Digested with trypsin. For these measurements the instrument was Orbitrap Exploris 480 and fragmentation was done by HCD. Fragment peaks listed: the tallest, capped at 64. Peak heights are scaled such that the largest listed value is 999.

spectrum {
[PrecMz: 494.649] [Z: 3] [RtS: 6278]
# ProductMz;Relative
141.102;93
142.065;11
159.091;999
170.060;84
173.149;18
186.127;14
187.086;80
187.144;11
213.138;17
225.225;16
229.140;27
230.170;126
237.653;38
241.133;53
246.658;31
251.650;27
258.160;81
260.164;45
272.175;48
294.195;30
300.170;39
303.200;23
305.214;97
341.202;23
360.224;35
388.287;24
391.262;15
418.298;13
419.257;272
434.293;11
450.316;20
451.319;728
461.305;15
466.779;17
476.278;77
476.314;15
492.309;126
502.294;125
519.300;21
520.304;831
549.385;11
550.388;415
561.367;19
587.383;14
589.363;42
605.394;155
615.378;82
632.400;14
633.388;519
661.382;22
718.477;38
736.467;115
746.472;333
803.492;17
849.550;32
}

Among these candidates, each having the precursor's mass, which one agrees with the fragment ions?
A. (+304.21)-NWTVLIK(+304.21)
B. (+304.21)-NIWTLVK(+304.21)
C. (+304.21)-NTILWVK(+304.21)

C

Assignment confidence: very high
Interpreted peaks: 159.091 is imm W, 272.175 is LW-28 internal, 300.170 is LW internal, 305.214 is intact tag, 360.224 is y3-17^2, 391.262 is a1, 419.257 is b1, 434.293 is y1-17, 451.319 is y1, 492.309 is a2, 502.294 is b2-18, 520.304 is b2, 550.388 is y2, 605.394 is a3, 615.378 is b3-18, 633.388 is b3, 718.477 is a4, 736.467 is y3, 746.472 is b4, 849.550 is y4